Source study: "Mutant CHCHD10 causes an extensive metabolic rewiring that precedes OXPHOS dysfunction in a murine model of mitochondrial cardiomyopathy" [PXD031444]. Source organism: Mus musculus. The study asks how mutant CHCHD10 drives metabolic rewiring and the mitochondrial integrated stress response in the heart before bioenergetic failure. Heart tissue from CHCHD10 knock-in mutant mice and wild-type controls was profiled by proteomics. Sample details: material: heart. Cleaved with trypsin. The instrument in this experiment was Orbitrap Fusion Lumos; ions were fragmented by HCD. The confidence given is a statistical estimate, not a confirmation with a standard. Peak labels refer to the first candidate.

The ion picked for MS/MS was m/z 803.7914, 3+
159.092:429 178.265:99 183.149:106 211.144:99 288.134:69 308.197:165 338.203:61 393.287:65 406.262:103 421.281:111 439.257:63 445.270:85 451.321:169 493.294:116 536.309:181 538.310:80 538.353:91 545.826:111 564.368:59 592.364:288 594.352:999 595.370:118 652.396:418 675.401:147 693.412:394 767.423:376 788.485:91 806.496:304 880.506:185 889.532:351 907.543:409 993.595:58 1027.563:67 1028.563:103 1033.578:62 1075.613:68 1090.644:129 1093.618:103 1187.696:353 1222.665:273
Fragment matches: 451.321 = y1 | 538.353 = y2 | 595.370 = y3 | 652.396 = y4 | 767.423 = y5 | 880.506 = y6 | 993.595 = y7 | 1090.644 = y8 | 545.826 = y8^2 | 1187.696 = y9 | 594.352 = y9^2 | 406.262 = b1 | 493.294 = b2 | 592.364 = b3 | 693.412 = b4 | 806.496 = b5 | 907.543 = b6 | 1093.618 = b7 | 1222.665 = b8 | 675.401 = b4-18 | 788.485 = b5-18 | 889.532 = b6-18 | 1075.613 = b7-18 | 564.368 = a3 | 183.149 = int. PL-28 | 211.144 = int. PL | 288.134 = int. TW | 308.197 = int. PPL | 421.281 = int. PPLL | 439.257 = int. PLLD | 536.309 = int. PPLLD | 159.092 = imm. W
Suggested sequence: (tmtpro)-TSVTLTWEPPLLDGGSK(tmtpro), probability 0.99
Error: +3.1 ppm
Cleavages seen: 16 of 16
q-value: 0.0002
From protein: Titin (Ttn, A2ASS6)
Position in protein: 23755-23771
Measured neutral mass: 2408.352 Da
Residues whose order the peaks leave open: none